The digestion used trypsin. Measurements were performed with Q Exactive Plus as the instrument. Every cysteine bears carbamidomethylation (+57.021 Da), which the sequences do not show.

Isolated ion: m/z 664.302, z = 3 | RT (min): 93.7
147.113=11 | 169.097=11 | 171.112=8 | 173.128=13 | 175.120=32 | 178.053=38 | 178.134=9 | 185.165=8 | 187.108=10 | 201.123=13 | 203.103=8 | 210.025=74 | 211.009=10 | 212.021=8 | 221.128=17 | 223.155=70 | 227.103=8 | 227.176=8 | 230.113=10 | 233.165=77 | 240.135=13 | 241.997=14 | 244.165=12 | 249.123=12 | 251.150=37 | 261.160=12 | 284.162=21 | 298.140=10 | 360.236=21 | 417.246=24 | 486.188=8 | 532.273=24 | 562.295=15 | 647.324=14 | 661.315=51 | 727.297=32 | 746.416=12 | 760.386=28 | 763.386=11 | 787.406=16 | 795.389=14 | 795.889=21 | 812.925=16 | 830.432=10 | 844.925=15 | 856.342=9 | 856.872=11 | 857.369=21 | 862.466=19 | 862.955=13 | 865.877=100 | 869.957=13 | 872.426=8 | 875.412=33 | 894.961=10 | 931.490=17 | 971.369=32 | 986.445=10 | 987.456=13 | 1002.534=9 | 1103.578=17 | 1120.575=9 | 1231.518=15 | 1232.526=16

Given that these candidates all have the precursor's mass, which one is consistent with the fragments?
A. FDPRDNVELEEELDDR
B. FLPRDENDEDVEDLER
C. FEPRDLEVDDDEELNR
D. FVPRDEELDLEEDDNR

(B)
How many b and y ions does each candidate match? 1 for A, 11 for B, 1 for C and 1 for D.

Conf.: 99%
Identified fragments:
ion	m/z
y_1	175.12
y_3	417.25
y_4	532.27
y_5	661.32
y_6	760.39
y_7	875.41
y_14++	865.88
b_2	261.16
b_7	872.43
b_8	987.46
b_10	1231.52
y_8-H2O	986.45
y_14-H2O++	856.87
y_14-NH3++	857.37
a_2	233.17
int. PRDEND	727.30
b_10 iso1	1232.53